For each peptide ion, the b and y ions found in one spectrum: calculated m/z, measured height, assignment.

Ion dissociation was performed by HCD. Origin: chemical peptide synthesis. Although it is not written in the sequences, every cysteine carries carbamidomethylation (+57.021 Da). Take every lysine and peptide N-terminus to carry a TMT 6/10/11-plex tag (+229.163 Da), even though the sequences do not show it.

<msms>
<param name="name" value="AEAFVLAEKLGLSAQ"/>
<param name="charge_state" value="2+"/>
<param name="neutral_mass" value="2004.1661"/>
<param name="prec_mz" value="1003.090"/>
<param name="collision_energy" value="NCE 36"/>
<mass_to_charge>147.076 218.114 301.207 430.250 473.300 501.287 588.335 648.355 709.426 747.424 765.968 794.479 851.021 860.508 894.537 930.056 931.545 945.593 1060.588 1074.636 1145.673 1258.757 1357.825 1417.846 1504.894 1575.931 1704.973</mass_to_charge>
<rel_int>8 3 44 83 16 71 3 100 68 79 44 86 51 56 49 22 33 25 29 16 24 19 13 5 8 6 3</rel_int>
<ann>"y1" "y2" "b1" "b2" "y7(2+)" "b3" "y6" "b4" "b9(2+)" "b5" "b10(2+)" "b11(2+)" "b12(2+)" "b6" "b13(2+)" "b14(2+)" "b7" "y7" "b8" "y8" "y9" "y10" "y11" "b9" "y12" "y13" "y14"</ann>
</msms>

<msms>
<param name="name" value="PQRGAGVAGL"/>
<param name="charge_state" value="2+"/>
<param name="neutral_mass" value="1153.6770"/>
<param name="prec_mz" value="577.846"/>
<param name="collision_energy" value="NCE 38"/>
<mass_to_charge>132.102 189.123 260.160 359.229 370.224 398.735 448.269 455.282 483.788 512.298 544.309 611.383 700.410 739.441 796.463 828.469 895.531 966.568 1023.590</mass_to_charge>
<rel_int>40 75 26 2 9 38 93 12 100 70 2 9 6 3 17 5 24 13 9</rel_int>
<ann>"y1" "y2" "y3" "y4" "b5(2+)" "b6(2+)" "b7(2+)" "b2" "b8(2+)" "b9(2+)" "y7" "b3" "y8" "b5" "b6" "y9" "b7" "b8" "b9"</ann>
</msms>

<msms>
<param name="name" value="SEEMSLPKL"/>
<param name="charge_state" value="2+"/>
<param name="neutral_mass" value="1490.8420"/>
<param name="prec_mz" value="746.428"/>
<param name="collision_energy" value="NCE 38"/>
<mass_to_charge>317.202 446.245 489.360 575.287 586.413 680.881 699.497 706.328 786.529 793.360 906.444 917.569 1003.497 1046.612 1175.654</mass_to_charge>
<rel_int>13 17 4 28 100 21 12 20 12 48 38 9 1 5 4</rel_int>
<ann>"b1" "b2" "y2" "b3" "y3" "b8(2+)" "y4" "b4" "y5" "b5" "b6" "y6" "b7" "y7" "y8"</ann>
</msms>